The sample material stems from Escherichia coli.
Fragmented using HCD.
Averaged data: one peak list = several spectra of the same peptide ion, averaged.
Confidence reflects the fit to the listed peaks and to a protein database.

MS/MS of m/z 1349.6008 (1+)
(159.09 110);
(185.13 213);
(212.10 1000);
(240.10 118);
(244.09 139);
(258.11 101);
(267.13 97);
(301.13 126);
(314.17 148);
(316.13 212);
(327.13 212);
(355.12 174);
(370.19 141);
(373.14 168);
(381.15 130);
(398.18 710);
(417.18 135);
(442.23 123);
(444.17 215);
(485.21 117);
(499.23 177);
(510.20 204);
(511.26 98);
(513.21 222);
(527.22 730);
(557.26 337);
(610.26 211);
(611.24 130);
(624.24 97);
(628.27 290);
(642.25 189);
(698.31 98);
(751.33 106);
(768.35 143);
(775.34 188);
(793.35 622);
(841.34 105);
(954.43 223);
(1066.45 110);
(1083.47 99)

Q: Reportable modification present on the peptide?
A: No reportable modification.

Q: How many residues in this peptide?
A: Residue count: 11.

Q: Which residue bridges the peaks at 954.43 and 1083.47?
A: Spacing 129.04 -> glutamate (E), residue mass 129.04.

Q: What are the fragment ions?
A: 267.13: y2 +TF, 793.35: y6, 185.13: b2 +IA, 314.17: b3 +E, 442.23: b4 +Q, 557.26: b5 +D, 768.35: b7 +PN, 954.43: b8 +W, 1083.47: b9 +E, 775.34: y6-H2O, 751.33: b7-NH3, 1066.45: b9-NH3, 327.13: internal-DPN, 355.12: internal-EQD-H2O, 373.14: internal-EQD, 398.18: internal-PNW, 417.18: internal-WET, 444.17: internal-AEQD, 513.21: internal-DPNW, 527.22: internal-PNWE, 628.27: internal-PNWET, 159.09: imm. W

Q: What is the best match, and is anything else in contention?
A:
  IAEQDPNWETF (99%)

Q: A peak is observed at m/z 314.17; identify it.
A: mz=314.17; ion=b3; description=the first 3 residues (IAE), charge 1+

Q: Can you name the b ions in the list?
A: b2, b3, b4, b5, b7, b8 and b9.

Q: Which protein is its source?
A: Methyl-accepting chemotaxis protein II (tar, P07017), residues 543 to 553.

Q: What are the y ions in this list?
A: y2 and y6.